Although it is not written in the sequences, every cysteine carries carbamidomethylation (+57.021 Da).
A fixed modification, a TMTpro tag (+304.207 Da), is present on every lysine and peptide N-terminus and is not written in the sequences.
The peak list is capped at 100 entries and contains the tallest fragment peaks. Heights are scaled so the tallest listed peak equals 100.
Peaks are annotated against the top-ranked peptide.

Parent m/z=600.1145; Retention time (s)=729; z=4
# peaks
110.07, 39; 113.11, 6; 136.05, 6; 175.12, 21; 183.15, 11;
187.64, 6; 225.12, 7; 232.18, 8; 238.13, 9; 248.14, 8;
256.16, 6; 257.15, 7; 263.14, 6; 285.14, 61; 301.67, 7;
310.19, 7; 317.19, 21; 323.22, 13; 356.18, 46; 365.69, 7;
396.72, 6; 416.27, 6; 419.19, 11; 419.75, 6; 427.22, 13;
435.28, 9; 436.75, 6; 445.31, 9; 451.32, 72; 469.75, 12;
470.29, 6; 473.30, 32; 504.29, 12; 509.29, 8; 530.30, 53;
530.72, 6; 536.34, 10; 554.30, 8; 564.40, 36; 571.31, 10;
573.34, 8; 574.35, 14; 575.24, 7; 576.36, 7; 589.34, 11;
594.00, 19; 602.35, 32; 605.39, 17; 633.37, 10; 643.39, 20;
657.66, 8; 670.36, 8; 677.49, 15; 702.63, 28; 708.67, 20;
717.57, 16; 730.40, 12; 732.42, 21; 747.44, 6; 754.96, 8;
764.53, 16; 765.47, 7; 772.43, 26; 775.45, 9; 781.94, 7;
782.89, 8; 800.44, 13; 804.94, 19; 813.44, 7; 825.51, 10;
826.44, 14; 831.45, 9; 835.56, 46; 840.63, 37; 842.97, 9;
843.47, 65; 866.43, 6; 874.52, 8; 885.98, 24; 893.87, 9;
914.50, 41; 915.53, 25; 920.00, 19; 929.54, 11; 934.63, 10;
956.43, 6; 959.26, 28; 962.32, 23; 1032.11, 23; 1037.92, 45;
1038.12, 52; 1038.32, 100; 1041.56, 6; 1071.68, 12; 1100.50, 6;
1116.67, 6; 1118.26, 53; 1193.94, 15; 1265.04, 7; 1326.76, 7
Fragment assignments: 110.07 imm(H) | 445.31 a(2) | 451.32 y(1) | 473.30 b(2) | 536.34 y(7)^2+ | 564.40 y(2) | 574.35 a(3) | 602.35 b(3) | 633.37 internal PLTALH | 677.49 y(3) | 730.40 b(4) | 732.42 b(11)^2+ | 764.53 y(4) | 781.94 b(12)^2+ | 813.44 b(5)-H2O | 825.51 y(13)-H2O^2+ | 831.45 b(5) | 835.56 y(5) | 934.63 y(6) | 1071.68 y(7) | 1326.76 b(10)
Putative peptide: PAEQTPLTALHVASLIK - 0.99
Modified residues: only the fixed ones; Molecular formula: C97[13C]14H187N23[15N]4O30; Mass error: +0.0 ppm; Explained intensity: 24%; Backbone bonds with an ion: 11 of 16; Source protein: Aldehyde dehydrogenase 1A1 (ALDH1A1, P00352); Position in protein: 194-210; Species: Homo sapiens

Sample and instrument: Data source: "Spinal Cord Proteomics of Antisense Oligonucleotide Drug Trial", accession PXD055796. Biological source: Homo sapiens. Experimental condition: run type: fraction series; material: spinal cord tissue; extract: high-pH reversed-phase peptide fraction; fraction: 28. The digestion used trypsin. The spectra come from Orbitrap Astral, and fragmentation was by HCD.